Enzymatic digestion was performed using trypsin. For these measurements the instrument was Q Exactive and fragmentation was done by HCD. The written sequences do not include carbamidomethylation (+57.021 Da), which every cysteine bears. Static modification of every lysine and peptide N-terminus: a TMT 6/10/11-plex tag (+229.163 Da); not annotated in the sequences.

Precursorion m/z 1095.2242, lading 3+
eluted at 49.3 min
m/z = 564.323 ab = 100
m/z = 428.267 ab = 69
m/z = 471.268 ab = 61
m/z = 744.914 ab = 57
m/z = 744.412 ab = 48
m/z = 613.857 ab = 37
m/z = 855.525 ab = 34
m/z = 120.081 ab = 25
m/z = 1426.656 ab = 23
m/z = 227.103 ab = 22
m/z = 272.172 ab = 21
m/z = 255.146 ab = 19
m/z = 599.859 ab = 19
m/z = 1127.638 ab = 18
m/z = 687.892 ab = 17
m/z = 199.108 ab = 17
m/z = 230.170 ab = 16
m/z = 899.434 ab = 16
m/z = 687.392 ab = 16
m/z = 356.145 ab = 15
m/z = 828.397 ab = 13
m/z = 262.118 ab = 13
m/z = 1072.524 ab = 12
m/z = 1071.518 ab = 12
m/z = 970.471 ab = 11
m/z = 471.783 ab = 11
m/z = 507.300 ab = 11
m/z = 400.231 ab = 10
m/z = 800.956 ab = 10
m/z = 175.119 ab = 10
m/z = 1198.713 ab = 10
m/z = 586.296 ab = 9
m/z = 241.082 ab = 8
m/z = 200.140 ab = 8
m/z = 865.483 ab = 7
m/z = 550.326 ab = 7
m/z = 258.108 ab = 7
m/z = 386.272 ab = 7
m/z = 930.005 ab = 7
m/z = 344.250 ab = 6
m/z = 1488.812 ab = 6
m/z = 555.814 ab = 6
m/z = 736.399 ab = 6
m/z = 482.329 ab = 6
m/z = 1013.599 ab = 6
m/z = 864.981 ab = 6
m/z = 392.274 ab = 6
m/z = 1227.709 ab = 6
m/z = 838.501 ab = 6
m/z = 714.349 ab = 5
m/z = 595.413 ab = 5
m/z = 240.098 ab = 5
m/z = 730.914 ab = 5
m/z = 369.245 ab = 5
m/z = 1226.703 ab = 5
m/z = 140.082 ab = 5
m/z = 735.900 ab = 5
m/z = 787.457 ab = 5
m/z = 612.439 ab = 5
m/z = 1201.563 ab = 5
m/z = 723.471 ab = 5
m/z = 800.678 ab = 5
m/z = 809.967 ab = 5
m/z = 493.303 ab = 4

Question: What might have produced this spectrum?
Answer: {"RLLGADSANVFNIQEPEETAANQDAGAPR": "99%"}

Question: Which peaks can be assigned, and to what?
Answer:
564.323: b9++
428.267: b6++
471.268: y5
744.914: b12++ iso1
744.412: b12++
613.857: b10++
855.525: b6
120.081: imm. F
1426.656: y14
227.103: int(EP)
272.172: y2
255.146: y2-NH3
1127.638: b9
687.892: b11++ iso1
199.108: int(EP-CO)
230.170: whole tag
899.434: y9
687.392: b11++
356.145: int(EPE)
828.397: y8
262.118: int(FN)
1072.524: y11 iso1
1071.518: y11
970.471: y10
471.783: b7++
507.300: b8++
400.231: y4
800.956: b13++
175.119: y1
1198.713: a10
586.296: y6
865.483: b14++ iso1
258.108: int(QE)
386.272: b1
555.814: b9-NH3++
736.399: b12-NH3++ iso1
482.329: b2-NH3
1013.599: b8
864.981: b14++
1227.709: b10 iso1
838.501: b6-NH3
714.349: y7
595.413: b3-NH3
240.098: int(QE-H2O)
1226.703: b10
735.900: b12-NH3++
612.439: b3
723.471: b5-NH3